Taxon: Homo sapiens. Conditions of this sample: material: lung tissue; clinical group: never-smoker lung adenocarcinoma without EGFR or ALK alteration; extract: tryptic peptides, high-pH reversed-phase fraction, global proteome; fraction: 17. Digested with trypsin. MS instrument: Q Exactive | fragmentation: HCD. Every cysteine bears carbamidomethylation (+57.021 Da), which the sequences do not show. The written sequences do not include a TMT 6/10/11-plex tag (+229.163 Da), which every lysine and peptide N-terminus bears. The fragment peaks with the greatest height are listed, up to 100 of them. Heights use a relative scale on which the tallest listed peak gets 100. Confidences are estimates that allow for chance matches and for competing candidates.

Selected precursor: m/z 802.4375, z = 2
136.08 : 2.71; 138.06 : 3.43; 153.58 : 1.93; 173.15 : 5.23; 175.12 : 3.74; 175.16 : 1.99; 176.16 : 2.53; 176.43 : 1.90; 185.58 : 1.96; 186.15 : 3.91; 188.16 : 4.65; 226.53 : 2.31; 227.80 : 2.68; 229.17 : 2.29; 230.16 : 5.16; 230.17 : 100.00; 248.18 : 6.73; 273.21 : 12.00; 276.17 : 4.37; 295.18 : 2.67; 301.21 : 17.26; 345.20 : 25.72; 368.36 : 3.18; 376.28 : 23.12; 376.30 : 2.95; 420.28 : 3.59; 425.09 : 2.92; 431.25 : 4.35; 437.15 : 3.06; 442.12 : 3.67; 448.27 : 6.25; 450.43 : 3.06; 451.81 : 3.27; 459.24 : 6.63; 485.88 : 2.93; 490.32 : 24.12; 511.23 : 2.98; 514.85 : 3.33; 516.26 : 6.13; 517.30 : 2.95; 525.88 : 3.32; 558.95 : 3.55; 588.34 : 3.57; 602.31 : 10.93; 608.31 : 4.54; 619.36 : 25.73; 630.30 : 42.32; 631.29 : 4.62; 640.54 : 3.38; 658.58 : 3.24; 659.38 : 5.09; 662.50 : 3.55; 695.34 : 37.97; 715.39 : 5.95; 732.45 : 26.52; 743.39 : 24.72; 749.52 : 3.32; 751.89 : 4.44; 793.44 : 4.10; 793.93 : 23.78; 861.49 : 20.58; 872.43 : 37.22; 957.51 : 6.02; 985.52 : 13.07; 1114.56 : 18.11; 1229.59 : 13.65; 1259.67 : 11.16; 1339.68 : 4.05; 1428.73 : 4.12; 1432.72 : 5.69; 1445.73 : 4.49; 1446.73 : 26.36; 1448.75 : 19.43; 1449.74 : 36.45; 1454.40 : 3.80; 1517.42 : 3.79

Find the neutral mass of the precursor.
It is 1602.860 Da, since (m/z − 1.00728) × 2 gives that value.

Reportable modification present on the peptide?
No, there is none to report.

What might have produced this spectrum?
DNGNIELENK
Probability correct: 0.99

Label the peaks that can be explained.
whole tag at 230.17 | b1 at 345.20 | y1 at 376.28 | y5 2+ at 431.25 | b2 at 459.24 | y2 at 490.32 | b3 at 516.26 | a4 at 602.31 | y3 at 619.36 | b4 at 630.30 | a5 at 715.39 | y4 at 732.45 | b5 at 743.39 | p-H2O 2+ at 793.44 | p-NH3 2+ at 793.93 | y5 at 861.49 | b6 at 872.43 | b7 at 985.52 | b8 at 1114.56 | y9 at 1259.67

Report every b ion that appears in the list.
b1, b2, b3, b4, b5, b6, b7 and b8.

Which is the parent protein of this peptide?
Ubiquitin carboxyl-terminal hydrolase 16 (USP16, Q9Y5T5), residues 153 to 162.

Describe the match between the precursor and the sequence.
Calculated m/z 802.4382 implies an error of -0.9 ppm.

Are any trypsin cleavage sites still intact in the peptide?
Missed cleavages: none.